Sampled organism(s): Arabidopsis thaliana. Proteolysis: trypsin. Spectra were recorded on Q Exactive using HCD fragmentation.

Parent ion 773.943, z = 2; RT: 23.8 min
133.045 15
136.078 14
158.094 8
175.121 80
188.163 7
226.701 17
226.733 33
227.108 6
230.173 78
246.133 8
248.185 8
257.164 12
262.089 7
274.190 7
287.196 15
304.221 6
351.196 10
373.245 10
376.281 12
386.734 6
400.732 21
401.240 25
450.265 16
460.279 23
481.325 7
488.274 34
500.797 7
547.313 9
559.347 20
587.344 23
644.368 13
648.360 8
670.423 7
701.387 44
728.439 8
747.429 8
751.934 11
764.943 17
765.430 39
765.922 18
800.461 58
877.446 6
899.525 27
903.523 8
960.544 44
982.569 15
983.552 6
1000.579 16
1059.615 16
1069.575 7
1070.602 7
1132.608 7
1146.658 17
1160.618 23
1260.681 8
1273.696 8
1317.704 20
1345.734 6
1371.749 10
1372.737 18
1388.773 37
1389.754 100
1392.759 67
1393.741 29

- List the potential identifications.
  1. (+229.16)-GNSVGGVVTC(+57.02)IVR [99%]

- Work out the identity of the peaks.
  175.121	y1+
274.190	y2+
547.313	y4+
648.360	y5+
747.429	y6+
903.523	y8+
960.544	y9+
1059.615	y10+
1146.658	y11+
1260.681	y12+
287.196	b1+
401.240	b2+
488.274	b3+
587.344	b4+
644.368	b5+
701.387	b6+
800.461	b7+
899.525	b8+
1000.579	b9+
1160.618	b10+
1273.696	b11+
158.094	y1-NH3+
257.164	y2-NH3+
982.569	b9-H2O+
983.552	b9-NH3+
373.245	a2+
460.279	a3+
559.347	a4+
1132.608	a10+
764.943	prec-H2O++
765.430	prec-NH3++
262.089	internal-TC(+57.02)
133.045	imm(C(cam))
230.173	cleaved tag
765.922	prec-NH3++ iso1

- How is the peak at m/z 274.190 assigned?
  Peak m/z 274.190 -> y2+: the last 2 residues (VR), charge 1+.